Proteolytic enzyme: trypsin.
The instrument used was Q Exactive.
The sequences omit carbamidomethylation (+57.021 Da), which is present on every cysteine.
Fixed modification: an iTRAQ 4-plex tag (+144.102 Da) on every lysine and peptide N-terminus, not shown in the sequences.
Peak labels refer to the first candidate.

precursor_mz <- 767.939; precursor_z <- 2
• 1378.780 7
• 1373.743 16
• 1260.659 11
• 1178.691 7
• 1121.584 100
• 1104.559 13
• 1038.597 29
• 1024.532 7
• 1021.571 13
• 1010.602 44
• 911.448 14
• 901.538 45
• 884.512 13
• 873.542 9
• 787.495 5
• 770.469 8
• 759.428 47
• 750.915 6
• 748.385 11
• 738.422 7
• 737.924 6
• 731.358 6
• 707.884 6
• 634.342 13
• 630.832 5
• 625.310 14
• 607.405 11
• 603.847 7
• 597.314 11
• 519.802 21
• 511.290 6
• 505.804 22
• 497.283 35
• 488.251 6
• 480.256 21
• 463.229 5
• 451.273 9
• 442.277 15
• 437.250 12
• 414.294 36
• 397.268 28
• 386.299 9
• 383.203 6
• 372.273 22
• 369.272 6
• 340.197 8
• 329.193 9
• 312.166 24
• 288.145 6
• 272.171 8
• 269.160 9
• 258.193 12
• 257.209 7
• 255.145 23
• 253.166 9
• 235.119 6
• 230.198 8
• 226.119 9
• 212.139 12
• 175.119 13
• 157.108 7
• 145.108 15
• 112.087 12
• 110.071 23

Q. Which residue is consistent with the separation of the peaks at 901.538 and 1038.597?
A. Gap of 137.059 observed, consistent with residue mass 137.059 for histidine (H).

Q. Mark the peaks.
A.
110.071,imm H
112.087,imm R-NH3
145.108,intact tag
157.108,y1-H2O
175.119,y1
226.119,internal-PAG
230.198,a1
235.119,internal-HP
255.145,y2-NH3
258.193,b1
272.171,y2
312.166,y3-NH3
329.193,y3
383.203,y4-NH3
386.299,a2
397.268,b2-NH3
414.294,b2
451.273,b6 2+
480.256,y5-NH3
488.251,internal-PLYN
497.283,y5
511.290,b7-NH3 2+
519.802,b7 2+
603.847,b9 2+
607.405,b4-NH3
625.310,internal-PLYNH
630.832,y11-NH3 2+
634.342,y6
731.358,y7-NH3
748.385,y7
759.428,prec-NH3 2+
770.469,b5-NH3
787.495,b5
873.542,a6
884.512,b6-NH3
901.538,b6
911.448,y8
1010.602,a7
1021.571,b7-NH3
1024.532,y9
1038.597,b7
1104.559,y10-NH3
1121.584,y10
1260.659,y11-NH3

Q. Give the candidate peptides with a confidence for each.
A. LRPLYNHPAGPR
Match confidence: 99%

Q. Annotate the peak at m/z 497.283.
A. You are looking at y5 at m/z 497.283, which corresponds to the last 5 residues (PAGPR), charge 1+.

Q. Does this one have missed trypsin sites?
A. No, none.